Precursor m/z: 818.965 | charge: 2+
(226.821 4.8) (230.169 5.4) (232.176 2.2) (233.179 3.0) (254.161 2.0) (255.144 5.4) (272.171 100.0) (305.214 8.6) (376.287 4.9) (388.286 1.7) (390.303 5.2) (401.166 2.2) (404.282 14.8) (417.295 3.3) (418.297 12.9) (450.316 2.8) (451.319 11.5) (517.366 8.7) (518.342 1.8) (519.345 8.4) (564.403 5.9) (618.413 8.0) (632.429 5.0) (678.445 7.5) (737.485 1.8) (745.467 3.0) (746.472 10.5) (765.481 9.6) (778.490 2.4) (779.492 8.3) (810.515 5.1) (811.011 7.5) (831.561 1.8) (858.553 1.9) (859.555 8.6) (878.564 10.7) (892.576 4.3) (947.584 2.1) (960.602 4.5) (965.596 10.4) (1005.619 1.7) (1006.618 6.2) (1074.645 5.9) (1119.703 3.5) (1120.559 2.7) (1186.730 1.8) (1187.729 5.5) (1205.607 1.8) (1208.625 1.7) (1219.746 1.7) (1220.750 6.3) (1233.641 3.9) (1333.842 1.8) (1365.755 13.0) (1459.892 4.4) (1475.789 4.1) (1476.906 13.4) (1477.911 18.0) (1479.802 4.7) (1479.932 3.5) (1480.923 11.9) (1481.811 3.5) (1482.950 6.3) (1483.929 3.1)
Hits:
- [TMTpro]-VLTFLSPTSDPR (almost certain)
Calculated mass: 1635.9157 Da
Share of listed intensity explained: 46%
Backbone bonds with an ion: 7 of 11
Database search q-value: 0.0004
Source protein: Peptidoglycan glycosyltransferase RodA (rodA, Q6MKD8)
Stretches of unproven order: P7-D10, P11-R12
Interpreted peaks: y2 (272.171) | b1 (404.282) | b10 (1365.755) | b5 (878.564) | b6 (965.596) | b4 (765.481) | b2 (517.366) | whole tag (305.214) | b3 (618.413) | y2-NH3 (255.144) | a1 (376.287) | y11 (1233.641) | y10 (1120.559) | int PTSD (401.166) | b6-H2O (947.584) | y2-H2O (254.161) | a4 (737.485)

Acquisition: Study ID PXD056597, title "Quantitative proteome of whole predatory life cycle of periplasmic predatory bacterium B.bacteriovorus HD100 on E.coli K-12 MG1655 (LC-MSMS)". Taxonomy: Bdellovibrio bacteriovorus HD100. The sample: strain: HD100 and K-12 MG1655; material: cell pellet; genotype: wild type; medium: Ca/HEPES buffer. The proteins underwent trypsin digestion. The instrument was Orbitrap Fusion Lumos.